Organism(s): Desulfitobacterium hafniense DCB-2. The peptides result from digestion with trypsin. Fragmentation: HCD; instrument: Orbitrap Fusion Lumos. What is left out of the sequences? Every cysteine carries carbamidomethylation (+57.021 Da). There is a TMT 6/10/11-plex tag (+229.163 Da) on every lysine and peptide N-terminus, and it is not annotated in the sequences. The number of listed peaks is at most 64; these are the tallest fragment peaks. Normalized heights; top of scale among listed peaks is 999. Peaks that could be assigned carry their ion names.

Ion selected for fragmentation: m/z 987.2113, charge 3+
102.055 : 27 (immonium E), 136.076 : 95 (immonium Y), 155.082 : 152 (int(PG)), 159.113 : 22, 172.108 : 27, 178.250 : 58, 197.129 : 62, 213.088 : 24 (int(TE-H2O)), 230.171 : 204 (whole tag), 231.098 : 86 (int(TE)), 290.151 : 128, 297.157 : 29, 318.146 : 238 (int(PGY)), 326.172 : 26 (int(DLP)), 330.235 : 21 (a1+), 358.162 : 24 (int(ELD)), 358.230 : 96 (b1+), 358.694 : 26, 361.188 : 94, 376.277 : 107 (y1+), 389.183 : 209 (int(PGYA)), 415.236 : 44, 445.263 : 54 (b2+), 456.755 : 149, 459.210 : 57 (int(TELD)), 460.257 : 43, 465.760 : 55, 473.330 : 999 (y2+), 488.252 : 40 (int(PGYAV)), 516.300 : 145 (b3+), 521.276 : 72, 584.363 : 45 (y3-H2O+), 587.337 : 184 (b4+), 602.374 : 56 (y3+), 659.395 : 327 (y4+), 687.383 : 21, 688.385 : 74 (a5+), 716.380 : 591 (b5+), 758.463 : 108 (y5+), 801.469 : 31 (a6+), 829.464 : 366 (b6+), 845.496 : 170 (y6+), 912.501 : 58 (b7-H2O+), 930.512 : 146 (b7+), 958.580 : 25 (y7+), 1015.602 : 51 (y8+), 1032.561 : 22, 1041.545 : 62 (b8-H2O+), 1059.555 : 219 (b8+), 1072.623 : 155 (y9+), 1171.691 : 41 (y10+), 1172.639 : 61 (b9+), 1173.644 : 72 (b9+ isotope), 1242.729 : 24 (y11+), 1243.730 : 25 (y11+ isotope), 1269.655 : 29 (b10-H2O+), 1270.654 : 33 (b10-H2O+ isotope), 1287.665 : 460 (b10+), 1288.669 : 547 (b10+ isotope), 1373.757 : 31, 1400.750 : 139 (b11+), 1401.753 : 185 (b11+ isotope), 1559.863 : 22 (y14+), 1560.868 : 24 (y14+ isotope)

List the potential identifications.
1. QSAAEITELDLPGYAVGGLSVGEPK 99%